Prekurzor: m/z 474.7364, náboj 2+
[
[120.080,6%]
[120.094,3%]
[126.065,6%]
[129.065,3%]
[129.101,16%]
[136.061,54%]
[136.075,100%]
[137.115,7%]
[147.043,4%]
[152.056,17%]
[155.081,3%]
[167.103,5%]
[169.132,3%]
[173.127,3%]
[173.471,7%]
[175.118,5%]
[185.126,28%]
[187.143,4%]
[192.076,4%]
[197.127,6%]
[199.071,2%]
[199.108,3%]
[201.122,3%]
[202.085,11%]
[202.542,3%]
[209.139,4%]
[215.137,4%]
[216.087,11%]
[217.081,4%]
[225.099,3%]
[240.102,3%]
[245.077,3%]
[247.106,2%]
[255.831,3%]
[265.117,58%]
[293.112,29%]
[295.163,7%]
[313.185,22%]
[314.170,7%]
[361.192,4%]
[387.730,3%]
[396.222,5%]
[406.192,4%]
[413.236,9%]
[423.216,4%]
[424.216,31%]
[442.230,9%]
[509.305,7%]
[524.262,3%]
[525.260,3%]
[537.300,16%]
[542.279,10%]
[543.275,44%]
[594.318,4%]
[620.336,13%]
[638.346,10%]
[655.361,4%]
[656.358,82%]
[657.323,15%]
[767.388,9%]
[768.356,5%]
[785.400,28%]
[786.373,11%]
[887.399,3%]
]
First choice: YEITEQR[Label:13C(6)15N(4)] - 99%
Modified residues: a heavy SILAC label on R7
Intensity explained: 59%
Backbone bonds with an ion: 6 of 6
From protein: Large ribosomal subunit protein eL6 (RPL6, Q02878)
Residues: 240-246
Fragment matches: 136.075 Y immonium; 185.126 y1+; 187.143 IT-CO internal; 197.127 IT-H2O internal; 215.137 IT internal; 265.117 a2+; 293.112 b2+; 313.185 y2+; 406.192 b3+; 424.216 y3-H2O+; 442.230 y3+; 525.260 y4-H2O+; 543.275 y4+; 638.346 y5-H2O+; 656.358 y5+; 767.388 y6-H2O+; 785.400 y6+

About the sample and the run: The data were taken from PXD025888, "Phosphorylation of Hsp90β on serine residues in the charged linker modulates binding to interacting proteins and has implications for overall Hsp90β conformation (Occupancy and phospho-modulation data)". Material from Homo sapiens was analysed. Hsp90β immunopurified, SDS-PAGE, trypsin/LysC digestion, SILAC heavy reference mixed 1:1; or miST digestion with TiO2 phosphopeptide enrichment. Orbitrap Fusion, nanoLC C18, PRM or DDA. Acquisition instrument: Orbitrap Fusion.